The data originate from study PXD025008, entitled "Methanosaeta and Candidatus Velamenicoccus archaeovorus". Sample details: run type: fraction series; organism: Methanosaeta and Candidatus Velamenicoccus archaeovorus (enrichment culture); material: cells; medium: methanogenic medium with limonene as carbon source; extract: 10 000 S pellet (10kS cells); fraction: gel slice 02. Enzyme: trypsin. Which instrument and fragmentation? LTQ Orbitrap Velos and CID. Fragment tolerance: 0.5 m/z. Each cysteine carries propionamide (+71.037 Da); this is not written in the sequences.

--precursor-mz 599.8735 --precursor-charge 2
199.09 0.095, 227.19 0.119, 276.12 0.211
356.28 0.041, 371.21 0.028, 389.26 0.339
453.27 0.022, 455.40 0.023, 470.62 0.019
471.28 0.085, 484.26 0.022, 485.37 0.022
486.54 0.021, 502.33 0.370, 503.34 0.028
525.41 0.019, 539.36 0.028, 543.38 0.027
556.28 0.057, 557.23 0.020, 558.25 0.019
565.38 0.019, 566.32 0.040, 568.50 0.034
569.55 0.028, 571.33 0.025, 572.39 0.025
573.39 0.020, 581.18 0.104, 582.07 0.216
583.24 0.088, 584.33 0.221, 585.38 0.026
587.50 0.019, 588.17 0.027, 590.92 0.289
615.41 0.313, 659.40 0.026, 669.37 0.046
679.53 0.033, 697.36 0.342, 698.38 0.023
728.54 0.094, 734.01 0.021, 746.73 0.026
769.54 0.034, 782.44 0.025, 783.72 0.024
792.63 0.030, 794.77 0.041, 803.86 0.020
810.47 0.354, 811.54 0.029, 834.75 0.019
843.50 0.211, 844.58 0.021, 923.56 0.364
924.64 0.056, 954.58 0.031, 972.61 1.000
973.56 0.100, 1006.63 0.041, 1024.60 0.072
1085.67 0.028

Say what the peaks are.
199.09: a2
227.19: b2
276.12: y2
356.28: b3
371.21: y3-H2O
389.26: y3
453.27: b4-H2O
471.28: b4
484.26: y4-H2O
485.37: y4-NH3
502.33: y4
503.34: y4 isotope
543.38: y9^2+
566.32: b5-H2O
584.33: b5
585.38: b5 isotope
590.92: precursor-H2O^2+
615.41: y5
669.37: a6
679.53: b6-H2O
697.36: b6
698.38: b6 isotope
728.54: y6
792.63: b7-H2O
810.47: b7
811.54: b7 isotope
843.50: y7
844.58: y7 isotope
923.56: b8
924.64: b8 isotope
954.58: y8-H2O
972.61: y8
973.56: y8 isotope
1006.63: b9-H2O
1024.60: b9
1085.67: y9

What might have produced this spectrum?
IIEDLLLLTR, probability 99%

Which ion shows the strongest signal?
The ion y8 accounts for m/z 972.61: the last 8 residues (EDLLLLTR), charge 1+.

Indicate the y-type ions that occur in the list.
y2, y3, y4, y5, y6, y7, y8 and y9.

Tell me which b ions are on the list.
b2, b3, b4, b5, b6, b7, b8 and b9.

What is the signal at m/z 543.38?
The signal at m/z 543.38 is annotated y9^2+: the last 9 residues (IEDLLLLTR), charge 2+.